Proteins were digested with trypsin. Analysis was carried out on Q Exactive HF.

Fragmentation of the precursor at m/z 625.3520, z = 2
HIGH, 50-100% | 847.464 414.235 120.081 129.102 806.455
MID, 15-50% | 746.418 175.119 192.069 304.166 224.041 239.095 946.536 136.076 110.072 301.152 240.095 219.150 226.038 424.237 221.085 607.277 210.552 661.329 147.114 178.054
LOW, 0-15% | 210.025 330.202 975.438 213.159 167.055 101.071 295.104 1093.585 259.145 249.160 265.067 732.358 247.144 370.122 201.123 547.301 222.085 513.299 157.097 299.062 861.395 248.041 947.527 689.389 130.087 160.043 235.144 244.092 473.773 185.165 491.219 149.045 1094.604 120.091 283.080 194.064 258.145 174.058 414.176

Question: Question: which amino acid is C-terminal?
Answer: R, arginine.

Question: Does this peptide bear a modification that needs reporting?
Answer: No, none to report.

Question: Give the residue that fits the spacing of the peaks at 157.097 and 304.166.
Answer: The gap equals 147.069 and corresponds to phenylalanine (F), which has a residue mass of 147.068.

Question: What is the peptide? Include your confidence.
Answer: GVFVTGSEVAKR (fairly high)

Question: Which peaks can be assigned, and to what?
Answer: 120.081 [immonium F]; 129.102 [a2]; 157.097 [b2]; 175.119 [y1]; 258.145 [internal VTG]; 304.166 [b3]; 424.237 [y8 2+]; 473.773 [y9 2+]; 547.301 [y10 2+]; 689.389 [y6]; 746.418 [y7]; 847.464 [y8]; 946.536 [y9]; 1093.585 [y10]

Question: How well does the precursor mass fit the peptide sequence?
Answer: Referenced to the computed m/z of 625.3486, the error is +5.4 ppm.

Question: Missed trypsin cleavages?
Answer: The peptide has 1, after K11.

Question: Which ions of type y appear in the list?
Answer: y1, y6, y7, y8, y9 and y10.

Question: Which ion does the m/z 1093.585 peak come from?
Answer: Ion y10 is the peak at m/z 1093.585: the last 10 residues (FVTGSEVAKR), charge 1+.